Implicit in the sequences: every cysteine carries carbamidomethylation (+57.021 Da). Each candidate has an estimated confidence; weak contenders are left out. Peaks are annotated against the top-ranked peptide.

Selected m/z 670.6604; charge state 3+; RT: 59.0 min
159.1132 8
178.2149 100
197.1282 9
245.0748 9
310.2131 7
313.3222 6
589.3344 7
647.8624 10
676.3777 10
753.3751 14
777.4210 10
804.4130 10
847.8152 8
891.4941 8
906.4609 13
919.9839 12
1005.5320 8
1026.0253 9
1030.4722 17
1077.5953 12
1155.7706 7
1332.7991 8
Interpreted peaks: y4 = 589.3344, y5 = 676.3777, y6 = 777.4210, y7 = 906.4609, y8 = 1005.5320
Rank 1: AEQWNVNYVETSAK(gg)TR, fairly high, 90%
Theoretical neutral mass: 2008.9603 Da | Share of listed intensity explained: 16% | Taxon: Homo sapiens | Order not shown by the fragments: A1-Y8, A13-R16

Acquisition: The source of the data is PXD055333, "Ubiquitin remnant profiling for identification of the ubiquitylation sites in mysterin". This one is from Homo sapiens. Protein cleavage by trypsin. Instrument used: Orbitrap Fusion Lumos. Fragmentation used: HCD.